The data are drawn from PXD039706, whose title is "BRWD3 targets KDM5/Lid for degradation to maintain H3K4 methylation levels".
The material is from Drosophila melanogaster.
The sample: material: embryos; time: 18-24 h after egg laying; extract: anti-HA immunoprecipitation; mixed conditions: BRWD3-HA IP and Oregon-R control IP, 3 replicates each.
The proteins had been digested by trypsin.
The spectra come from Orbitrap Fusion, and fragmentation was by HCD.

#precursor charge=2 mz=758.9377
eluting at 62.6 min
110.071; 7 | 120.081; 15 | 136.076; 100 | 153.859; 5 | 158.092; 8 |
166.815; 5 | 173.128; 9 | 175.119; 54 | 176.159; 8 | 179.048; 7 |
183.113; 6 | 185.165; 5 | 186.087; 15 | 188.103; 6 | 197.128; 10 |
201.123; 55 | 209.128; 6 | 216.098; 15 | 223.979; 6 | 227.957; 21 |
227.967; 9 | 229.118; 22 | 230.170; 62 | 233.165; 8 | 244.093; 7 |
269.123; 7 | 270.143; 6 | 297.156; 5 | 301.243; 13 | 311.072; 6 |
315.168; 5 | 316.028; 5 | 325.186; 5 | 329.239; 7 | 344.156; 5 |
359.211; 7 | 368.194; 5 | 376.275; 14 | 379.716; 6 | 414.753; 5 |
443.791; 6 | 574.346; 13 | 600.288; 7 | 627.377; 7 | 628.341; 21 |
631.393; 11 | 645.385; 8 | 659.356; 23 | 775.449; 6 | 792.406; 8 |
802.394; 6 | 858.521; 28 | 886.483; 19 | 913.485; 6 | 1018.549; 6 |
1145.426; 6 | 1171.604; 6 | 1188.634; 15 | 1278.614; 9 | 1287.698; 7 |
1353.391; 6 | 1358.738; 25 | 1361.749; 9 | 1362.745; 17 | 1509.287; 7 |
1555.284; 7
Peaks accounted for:
  175.119 y1 +R
  631.393 y5
  858.521 y7 +VQ
  1188.634 y10 +NTD
  329.239 b1 +[+229.1629]-V
  659.356 b4 +NTD
  886.483 b6 +VQ
  158.092 y1-NH3
  1171.604 y10-NH3
  301.243 a1
  325.186 VQP internal
  120.081 F immonium
  230.170 whole tag
Sequence: [+229.1629]-VNTDVQPVFIR (confidence 90%)
Modifications: a TMT 6/10/11-plex tag on the N-terminus
Molecular formula: C66[13C]4H114N17[15N]O19
Calculated monoisotopic mass: 1515.8612 Da
Precursor error: -0.2 ppm
Intensity explained: 31%
Backbone bonds with an ion: 4 of 10
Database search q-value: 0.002
Organism: Drosophila melanogaster